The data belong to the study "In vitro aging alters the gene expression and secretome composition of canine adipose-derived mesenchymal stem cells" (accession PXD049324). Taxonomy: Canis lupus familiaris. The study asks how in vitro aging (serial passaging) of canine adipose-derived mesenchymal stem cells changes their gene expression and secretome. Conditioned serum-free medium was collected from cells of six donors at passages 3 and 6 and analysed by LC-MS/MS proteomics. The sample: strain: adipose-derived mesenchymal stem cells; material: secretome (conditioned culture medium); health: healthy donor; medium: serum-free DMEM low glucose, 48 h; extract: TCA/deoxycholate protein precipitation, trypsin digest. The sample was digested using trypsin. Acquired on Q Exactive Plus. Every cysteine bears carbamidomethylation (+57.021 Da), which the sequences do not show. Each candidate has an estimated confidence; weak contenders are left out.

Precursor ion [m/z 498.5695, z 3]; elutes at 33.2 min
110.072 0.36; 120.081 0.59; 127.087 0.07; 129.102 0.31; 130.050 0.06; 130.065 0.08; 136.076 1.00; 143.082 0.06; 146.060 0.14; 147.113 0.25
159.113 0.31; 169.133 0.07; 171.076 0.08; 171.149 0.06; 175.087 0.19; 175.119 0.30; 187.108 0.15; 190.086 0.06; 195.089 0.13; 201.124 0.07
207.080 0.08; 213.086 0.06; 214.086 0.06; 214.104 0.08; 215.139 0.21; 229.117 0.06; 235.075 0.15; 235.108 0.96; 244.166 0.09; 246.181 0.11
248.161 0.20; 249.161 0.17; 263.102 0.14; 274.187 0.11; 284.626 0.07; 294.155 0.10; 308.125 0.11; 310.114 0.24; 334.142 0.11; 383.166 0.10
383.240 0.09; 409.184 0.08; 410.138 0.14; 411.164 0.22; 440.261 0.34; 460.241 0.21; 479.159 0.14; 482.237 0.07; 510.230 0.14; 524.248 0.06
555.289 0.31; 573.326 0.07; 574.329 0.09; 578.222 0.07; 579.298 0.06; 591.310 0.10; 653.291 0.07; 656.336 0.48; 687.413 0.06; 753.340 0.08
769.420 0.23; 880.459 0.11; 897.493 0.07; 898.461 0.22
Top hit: DFM(ox)SVELTDGHVK
ID confidence: high, 99%
Alternative assignments: none in contention
Mods: oxidation on M3 | Formula: C64H100N16O23S | Precursor mass error: -0.1 ppm | Matched intensity: 61% | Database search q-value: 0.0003
Labelled peaks: y1 147.113; y2 246.181; y3 383.240; y4 440.261; y5 555.289; y6 656.336; y7 769.420; y8 898.461; b2 263.102; b3 410.138; y1-H2O 129.102; y8-H2O 880.459; b4-H2O 479.159; b5-H2O 578.222; a2 235.108; int SV-CO 159.113; int SV 187.108; int GH 195.089; int VE-CO 201.124; int M(ox)S-CO 207.080; int LT 215.139; int VE 229.117; int M(ox)S 235.075; int GHV 294.155; int DGH 310.114; int M(ox)SV 334.142; int DGHV 409.184; int TDGH 411.164; imm(H) 110.072; imm(F) 120.081